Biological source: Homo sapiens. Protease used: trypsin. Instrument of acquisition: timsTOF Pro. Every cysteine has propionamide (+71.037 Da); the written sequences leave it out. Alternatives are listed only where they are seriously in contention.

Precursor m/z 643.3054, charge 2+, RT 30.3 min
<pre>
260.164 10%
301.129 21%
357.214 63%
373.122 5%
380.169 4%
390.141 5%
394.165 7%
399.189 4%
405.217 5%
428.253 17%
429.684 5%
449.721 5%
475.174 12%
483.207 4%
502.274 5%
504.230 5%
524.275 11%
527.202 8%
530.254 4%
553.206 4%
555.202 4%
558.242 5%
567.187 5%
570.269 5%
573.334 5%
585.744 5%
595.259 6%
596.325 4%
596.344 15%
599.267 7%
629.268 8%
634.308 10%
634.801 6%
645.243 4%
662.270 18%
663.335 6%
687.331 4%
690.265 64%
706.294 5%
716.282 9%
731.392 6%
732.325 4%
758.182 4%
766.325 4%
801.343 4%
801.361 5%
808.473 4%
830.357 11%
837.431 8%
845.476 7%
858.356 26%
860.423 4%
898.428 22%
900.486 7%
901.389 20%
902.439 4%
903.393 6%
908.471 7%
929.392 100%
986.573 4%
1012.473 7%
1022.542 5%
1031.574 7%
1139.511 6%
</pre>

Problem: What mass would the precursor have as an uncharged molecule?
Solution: 1284.596 Da; that is (m/z − 1.00728) times 2.

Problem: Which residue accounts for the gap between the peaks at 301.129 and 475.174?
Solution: The gap equals 174.045 and corresponds to cysteine (C) with propionamide, which has a residue mass of 174.046.

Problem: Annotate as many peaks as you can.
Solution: 260.16 = y2; 357.21 = y3; 428.25 = y4; 596.34 = y6; 301.13 = b2; 475.17 = b3; 690.27 = b6; 394.17 = b7 2+; 858.36 = b8; 429.68 = b8 2+; 929.39 = b9; 1139.51 = b11; 570.27 = b11 2+; 662.27 = a6; 830.36 = a8; 634.31 = precursor-H2O 2+; 634.80 = precursor-NH3 2+; 390.14 = int CSGA

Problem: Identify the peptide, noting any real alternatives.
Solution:
* YHCSGAPAAPLQ (99%)

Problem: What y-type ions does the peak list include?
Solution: y2, y3, y4 and y6.

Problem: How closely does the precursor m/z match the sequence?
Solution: With a calculated m/z of 643.3033, the error comes to +3.2 ppm.